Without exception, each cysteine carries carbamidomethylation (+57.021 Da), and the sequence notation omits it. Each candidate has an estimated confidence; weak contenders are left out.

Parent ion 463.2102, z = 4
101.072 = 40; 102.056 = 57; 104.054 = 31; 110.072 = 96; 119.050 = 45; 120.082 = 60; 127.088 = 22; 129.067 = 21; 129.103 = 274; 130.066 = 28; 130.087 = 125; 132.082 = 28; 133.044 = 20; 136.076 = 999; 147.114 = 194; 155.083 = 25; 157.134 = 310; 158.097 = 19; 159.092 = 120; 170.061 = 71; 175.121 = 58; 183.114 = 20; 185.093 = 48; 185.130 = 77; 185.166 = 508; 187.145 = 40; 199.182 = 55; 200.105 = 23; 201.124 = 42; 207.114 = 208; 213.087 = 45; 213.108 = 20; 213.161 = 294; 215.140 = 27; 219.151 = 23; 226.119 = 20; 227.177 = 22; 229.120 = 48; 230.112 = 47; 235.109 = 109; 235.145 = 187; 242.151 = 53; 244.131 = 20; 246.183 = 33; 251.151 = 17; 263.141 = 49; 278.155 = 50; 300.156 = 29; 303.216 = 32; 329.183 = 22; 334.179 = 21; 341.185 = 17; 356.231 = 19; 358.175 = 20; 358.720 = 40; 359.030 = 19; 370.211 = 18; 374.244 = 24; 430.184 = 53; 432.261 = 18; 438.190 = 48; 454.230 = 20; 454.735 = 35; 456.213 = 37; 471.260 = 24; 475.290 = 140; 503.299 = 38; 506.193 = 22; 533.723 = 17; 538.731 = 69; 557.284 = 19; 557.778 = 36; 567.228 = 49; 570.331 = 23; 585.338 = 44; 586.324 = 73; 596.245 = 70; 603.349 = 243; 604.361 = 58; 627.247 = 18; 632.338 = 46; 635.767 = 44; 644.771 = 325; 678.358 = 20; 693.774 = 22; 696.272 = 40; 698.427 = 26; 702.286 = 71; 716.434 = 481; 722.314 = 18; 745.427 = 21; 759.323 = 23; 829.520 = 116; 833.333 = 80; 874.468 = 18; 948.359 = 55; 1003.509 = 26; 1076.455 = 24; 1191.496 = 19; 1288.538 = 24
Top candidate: VYAIDPDKDHEECMK - 0.99
Mods: only the fixed ones | Chemical formula: C78H120N20O28S2 | Precursor error: +5.1 ppm | Explained intensity: 42% | Bonds covered: 13 of 14 | Protein: pH-responsive protein 1 (PHR1, P43076) | Position in protein: 99-113 | Observed mass: 1848.812 Da
Peak annotations:
  147.114 y1
  278.155 y2
  438.190 y3
  567.228 y4
  696.272 y5
  833.333 y6
  948.359 y7
  1076.455 y8
  538.731 y8 2+
  596.245 y9 2+
  1288.538 y10
  644.771 y10 2+
  430.184 y10 3+
  702.286 y11 2+
  263.141 b2
  334.179 b3
  129.103 y1-H2O
  130.087 y1-NH3
  635.767 y10-H2O 2+
  693.774 y11-NH3 2+
  235.145 a2
  300.156 int(AID)
  341.185 int(PDK)
  456.213 int(DPDK)
  722.314 int(PDKDHE)
  102.056 E immonium
  104.054 M immonium
  110.072 H immonium
  133.044 C(cam) immonium
  136.076 Y immonium

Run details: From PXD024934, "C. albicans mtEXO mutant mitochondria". Sample origin: Candida albicans. The study examines how loss of the main mitochondrial RNA-degrading complex (mtEXO) changes the mitochondrial proteome of Candida albicans. Proteins from mitochondria isolated from mutant and control strains were compared by LC-MS/MS. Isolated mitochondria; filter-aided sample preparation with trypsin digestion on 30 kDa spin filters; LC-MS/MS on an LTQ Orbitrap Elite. Experimental condition: material: isolated mitochondria; extract: FASP trypsin digest. Digestion of the proteins employed trypsin. Measured on LTQ Orbitrap Elite (HCD).